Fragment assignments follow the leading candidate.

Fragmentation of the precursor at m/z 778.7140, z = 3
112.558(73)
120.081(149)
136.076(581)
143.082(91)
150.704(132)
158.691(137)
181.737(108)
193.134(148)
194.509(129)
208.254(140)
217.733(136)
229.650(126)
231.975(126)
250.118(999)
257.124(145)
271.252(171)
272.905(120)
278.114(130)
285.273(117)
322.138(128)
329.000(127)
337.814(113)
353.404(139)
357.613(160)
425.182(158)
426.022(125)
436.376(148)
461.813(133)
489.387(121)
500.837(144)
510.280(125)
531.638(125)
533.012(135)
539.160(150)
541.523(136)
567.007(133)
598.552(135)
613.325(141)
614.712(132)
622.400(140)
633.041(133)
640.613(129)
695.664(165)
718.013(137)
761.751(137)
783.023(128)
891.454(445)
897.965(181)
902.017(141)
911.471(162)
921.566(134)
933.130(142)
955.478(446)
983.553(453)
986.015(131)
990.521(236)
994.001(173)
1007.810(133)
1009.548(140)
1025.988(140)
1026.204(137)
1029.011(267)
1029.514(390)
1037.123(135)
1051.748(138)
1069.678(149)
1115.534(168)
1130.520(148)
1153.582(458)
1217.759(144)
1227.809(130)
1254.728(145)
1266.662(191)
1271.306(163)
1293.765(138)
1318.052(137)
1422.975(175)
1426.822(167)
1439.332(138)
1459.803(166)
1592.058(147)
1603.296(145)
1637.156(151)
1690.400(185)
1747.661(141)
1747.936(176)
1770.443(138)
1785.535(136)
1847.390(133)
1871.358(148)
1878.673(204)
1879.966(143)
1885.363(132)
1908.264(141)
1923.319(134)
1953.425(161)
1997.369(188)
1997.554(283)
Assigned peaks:
- y8, 891.45
- y9, 990.52
- y10, 1153.58
- y11, 1266.66
- y16(2+), 897.97
- y17(2+), 955.48
- y18(2+), 1029.01
- b2, 278.11
- b3, 425.18
- a2, 250.12
- imm F, 120.08
- imm Y, 136.08
- y18(2+) 13C, 1029.51
Peptide: NYFDQTDALIYVIDSADSKR
Assignment confidence: fairly confident
Molecular formula: C103H156N26O36; Intensity explained: 27%; Cleavages seen: 7 of 19; Protein: ADP-ribosylation factor-like protein 3 (ARL3, A8ISN6); Organism: Chlamydomonas reinhardtii

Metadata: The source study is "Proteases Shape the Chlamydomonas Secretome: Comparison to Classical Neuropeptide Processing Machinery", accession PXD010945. The sample derives from Chlamydomonas reinhardtii. Sample conditions: material: soluble secretome of mating gametes; extract: SDS-PAGE gel slice, tryptic digest. Enzymatic digestion was performed using trypsin. The mass spectrometer used for acquisition was Orbitrap Fusion.